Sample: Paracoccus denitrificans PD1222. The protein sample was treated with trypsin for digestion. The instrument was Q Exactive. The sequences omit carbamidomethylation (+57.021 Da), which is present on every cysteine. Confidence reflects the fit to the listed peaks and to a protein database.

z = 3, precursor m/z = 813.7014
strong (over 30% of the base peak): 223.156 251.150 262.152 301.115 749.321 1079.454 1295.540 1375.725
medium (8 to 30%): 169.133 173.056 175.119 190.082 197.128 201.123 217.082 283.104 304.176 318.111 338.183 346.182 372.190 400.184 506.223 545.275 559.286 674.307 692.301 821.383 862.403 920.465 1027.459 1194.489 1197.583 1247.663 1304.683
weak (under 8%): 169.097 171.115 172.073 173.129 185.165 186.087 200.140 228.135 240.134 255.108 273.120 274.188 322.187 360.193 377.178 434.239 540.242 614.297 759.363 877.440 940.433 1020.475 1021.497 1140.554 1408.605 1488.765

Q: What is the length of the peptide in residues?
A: It contains 22 residues.

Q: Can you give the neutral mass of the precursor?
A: Evaluating 3 × (m/z − 1.00728) gives 2438.082 Da.

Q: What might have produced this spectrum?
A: DGQVPVYGQSITDGCLGWEDSR, 99%

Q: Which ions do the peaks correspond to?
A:
169.133,internal VP-CO
171.115,internal LG
173.056,b2
173.129,internal SI-CO
175.119,y1
186.087,internal GQ
197.128,internal VP
200.140,internal QV-CO
201.123,internal SI
217.082,internal TD
228.135,internal QV
262.152,y2
273.120,a3
283.104,b3-H2O
301.115,b3
360.193,internal PVY
372.190,a4
377.178,y3
400.184,b4
506.223,y4
540.242,y9++
545.275,internal PVYGQ
692.301,y5
749.321,y6
759.363,b7
862.403,y7
1020.475,y18++
1079.454,y9
1194.489,y10
1295.540,y11
1408.605,y12

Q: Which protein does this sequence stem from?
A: Phospho-2-dehydro-3-deoxyheptonate aldolase (Pden_4791, A1BBF8), residues 328 to 349.

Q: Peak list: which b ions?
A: b2, b3, b4 and b7.

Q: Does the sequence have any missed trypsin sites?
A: Zero.